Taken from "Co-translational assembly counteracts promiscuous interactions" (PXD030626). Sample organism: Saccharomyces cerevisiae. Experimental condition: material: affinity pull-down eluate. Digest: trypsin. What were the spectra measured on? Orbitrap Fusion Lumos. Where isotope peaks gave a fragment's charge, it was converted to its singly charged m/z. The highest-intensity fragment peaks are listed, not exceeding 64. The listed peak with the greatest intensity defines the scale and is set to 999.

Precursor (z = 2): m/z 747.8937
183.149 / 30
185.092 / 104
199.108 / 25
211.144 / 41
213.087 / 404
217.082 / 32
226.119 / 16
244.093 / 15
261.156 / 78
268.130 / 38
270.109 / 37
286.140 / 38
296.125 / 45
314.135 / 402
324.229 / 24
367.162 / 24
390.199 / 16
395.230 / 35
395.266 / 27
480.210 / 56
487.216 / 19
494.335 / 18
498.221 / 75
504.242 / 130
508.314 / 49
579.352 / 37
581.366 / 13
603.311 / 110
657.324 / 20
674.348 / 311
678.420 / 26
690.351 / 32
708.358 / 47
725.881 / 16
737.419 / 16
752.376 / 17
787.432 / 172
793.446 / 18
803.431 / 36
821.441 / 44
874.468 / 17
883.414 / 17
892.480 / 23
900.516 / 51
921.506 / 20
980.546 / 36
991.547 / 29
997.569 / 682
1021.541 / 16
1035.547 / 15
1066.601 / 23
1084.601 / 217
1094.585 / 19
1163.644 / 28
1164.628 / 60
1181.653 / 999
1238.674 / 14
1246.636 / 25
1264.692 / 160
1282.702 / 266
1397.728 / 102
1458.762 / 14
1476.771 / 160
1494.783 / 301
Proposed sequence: PDTPSPLIAVNENK
Match probability: 0.99
Other candidates: none found
Mods: none; Elemental formula: C65H107N17O23; Precursor error: +0.2 ppm; Intensity explained: 91%; Cleavages seen: 12 of 13; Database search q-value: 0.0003; Protein's organism: Saccharomyces cerevisiae; Observed mass: 1493.773 Da; Peptide ends: one end was not made by the enzyme; Residues whose order the peaks leave open: N13-K14
Explained peaks:
183.149 / 30 internal-PL-CO
185.092 / 104 a(2)
199.108 / 25 internal-TP
211.144 / 41 internal-PL
213.087 / 404 b(2)
217.082 / 32 internal-DT
226.119 / 16 ?
244.093 / 15 internal-NE
261.156 / 78 y(2)
268.130 / 38 ?
270.109 / 37 ?
286.140 / 38 a(3)
296.125 / 45 b(3)-H2O
314.135 / 402 b(3)
324.229 / 24 internal-PLI
367.162 / 24 ?
390.199 / 16 y(3)
395.230 / 35 internal-PSPL
395.266 / 27 internal-PLIA
480.210 / 56 b(5)-H2O
487.216 / 19 y(4)-NH3
494.335 / 18 internal-PLIAV
498.221 / 75 b(5)
504.242 / 130 y(4)
508.314 / 49 internal-PSPLI
579.352 / 37 internal-PSPLIA
581.366 / 13 ?
603.311 / 110 y(5)
657.324 / 20 y(6)-NH3
674.348 / 311 y(6)
678.420 / 26 ?
690.351 / 32 b(7)-H2O
708.358 / 47 b(7)
725.881 / 16 ?
737.419 / 16 ?
752.376 / 17 ?
787.432 / 172 y(7)
793.446 / 18 a(8)
803.431 / 36 b(8)-H2O
821.441 / 44 b(8)
874.468 / 17 b(9)-H2O
883.414 / 17 ?
892.480 / 23 b(9)
900.516 / 51 y(8)
921.506 / 20 ?
980.546 / 36 y(9)-NH3
991.547 / 29 b(10)
997.569 / 682 y(9)
1021.541 / 16 ?
1035.547 / 15 ?
1066.601 / 23 ?
1084.601 / 217 y(10)
1094.585 / 19 ?
1163.644 / 28 y(11)-H2O
1164.628 / 60 y(11)-NH3
1181.653 / 999 y(11)
1238.674 / 14 ?
1246.636 / 25 ?
1264.692 / 160 y(12)-H2O
1282.702 / 266 y(12)
1397.728 / 102 y(13)
1458.762 / 14 ?
1476.771 / 160 ?
1494.783 / 301 prec